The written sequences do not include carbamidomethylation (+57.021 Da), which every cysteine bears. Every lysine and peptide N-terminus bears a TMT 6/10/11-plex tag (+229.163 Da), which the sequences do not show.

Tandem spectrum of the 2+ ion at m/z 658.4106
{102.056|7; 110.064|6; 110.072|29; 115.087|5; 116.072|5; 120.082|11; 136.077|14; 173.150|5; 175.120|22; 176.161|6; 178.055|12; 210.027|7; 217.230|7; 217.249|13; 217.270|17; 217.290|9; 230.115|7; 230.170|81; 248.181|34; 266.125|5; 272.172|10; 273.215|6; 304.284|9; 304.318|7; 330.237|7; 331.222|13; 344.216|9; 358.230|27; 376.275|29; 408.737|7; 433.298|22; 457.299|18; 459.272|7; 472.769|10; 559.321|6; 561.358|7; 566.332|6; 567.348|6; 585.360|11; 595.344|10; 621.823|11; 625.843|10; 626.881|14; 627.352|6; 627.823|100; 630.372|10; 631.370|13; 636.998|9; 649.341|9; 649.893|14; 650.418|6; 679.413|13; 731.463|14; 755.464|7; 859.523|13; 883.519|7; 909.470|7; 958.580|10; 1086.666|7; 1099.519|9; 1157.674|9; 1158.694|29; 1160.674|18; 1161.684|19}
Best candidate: QVQGLQGK - confident
PTMs: only the fixed ones
Formula: C52[13C]8H104N14[15N]2O16
Calculated mass: 1314.8025 Da
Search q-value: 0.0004
Protein: E3 ubiquitin-protein ligase HERC2 (Herc2, A0A0G2JUC9)
Protein's organism: Rattus norvegicus
Neutral mass: 1314.807 Da
Residues whose order the peaks leave open: G4-L5
Ion assignments:
| m/z | ion |
|---|---|
| 230.170 | whole tag |
| 330.237 | a1 |
| 358.230 | b1 |
| 376.275 | y1 |
| 433.298 | y2 |
| 457.299 | b2 |
| 561.358 | y3 |
| 567.348 | b3-18 |
| 585.360 | b3 |
| 649.893 | precursor-17^2 |
| 731.463 | y5 |
| 755.464 | b5 |
| 859.523 | y6 |
| 883.519 | b6 |

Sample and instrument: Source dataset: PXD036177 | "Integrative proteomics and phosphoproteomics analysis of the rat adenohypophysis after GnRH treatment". Biological source: Rattus norvegicus. The sample: material: adenohypophysis; multiplexed conditions: negative control and GnRH (gonadorelin) treated. The enzyme used for digestion was trypsin. The peptide ions were fragmented by HCD; the mass spectrometer was Q Exactive HF.